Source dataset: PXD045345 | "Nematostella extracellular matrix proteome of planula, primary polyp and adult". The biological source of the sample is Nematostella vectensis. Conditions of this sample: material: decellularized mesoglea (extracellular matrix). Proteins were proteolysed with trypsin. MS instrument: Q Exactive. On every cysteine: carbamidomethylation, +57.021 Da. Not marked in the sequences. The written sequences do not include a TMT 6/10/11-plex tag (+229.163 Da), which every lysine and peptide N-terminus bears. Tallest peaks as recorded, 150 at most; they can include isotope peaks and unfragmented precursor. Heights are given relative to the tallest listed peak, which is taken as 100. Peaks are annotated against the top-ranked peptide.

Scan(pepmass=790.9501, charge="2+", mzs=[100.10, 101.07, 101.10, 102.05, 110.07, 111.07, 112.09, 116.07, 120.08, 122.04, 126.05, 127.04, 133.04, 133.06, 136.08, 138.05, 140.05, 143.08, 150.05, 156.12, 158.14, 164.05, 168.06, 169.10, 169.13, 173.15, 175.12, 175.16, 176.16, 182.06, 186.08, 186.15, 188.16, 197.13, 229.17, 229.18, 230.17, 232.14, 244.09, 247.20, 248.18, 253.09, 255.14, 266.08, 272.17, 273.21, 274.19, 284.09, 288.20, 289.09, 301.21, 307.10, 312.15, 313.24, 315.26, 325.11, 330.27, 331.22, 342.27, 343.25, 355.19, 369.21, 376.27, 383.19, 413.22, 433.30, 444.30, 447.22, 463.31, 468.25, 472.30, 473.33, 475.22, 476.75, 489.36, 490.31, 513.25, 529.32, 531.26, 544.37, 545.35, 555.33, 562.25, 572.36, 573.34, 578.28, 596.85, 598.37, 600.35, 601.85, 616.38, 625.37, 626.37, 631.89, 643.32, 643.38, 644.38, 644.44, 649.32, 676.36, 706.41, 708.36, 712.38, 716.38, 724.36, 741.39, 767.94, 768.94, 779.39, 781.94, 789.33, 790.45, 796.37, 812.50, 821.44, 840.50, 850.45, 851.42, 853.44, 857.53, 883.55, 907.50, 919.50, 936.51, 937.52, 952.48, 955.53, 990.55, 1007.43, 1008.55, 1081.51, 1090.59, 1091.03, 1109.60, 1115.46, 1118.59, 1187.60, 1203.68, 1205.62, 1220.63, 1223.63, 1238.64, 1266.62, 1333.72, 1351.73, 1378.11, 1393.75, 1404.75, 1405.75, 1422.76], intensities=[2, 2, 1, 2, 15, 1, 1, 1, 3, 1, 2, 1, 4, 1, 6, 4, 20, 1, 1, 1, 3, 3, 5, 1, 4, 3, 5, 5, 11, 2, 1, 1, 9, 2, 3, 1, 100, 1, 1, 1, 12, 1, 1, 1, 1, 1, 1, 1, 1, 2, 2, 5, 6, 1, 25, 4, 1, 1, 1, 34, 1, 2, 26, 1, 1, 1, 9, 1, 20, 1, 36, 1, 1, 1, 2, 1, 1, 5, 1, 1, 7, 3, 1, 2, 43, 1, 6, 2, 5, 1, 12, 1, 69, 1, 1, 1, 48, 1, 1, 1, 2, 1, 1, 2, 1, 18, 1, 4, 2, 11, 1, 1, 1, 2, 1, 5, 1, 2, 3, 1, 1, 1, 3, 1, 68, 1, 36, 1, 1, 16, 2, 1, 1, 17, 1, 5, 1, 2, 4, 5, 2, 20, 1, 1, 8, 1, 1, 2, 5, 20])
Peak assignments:
  376.27 y1 +K
  463.31 y2 +S
  626.37 y3 +Y
  741.39 y4 +D
  937.52 y6 +PV
  1008.55 y7 +A
  1109.60 y8 +T
  1238.64 y9 +E
  343.25 b1 +I
  472.30 b2 +E
  573.34 b3 +T
  644.38 b4 +A
  840.50 b6 +PV
  955.53 b7 +D
  1118.59 b8 +Y
  1205.62 b9 +S
  724.36 y4-NH3
  919.50 y6-H2O
  990.55 y7-H2O
  1220.63 y9-H2O
  555.33 b3-H2O
  1187.60 b9-H2O
  315.26 a1
  444.30 a2
  545.35 a3
  616.38 a4
  812.50 a6
  1090.59 a8
  781.94 precursor-H2O²⁺
  169.10 internal-AP
  169.13 internal-PV-CO
  197.13 internal-PV
  312.15 internal-PVD
  383.19 internal-APVD
  475.22 internal-PVDY
  562.25 internal-PVDYS
  102.05 E immonium
  136.08 Y immonium
  230.17 whole tag
Proposed sequence: IETAPVDYSK, 99%
Theoretical neutral mass: 1579.8863 Da
Error: -0.4 ppm
Share of listed intensity explained: 71%
Bond coverage: 8 of 9
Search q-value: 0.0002
From protein: Annexin (NEMVEDRAFT_v1g134949, A7SW86)
Residues whose order the peaks leave open: P5-V6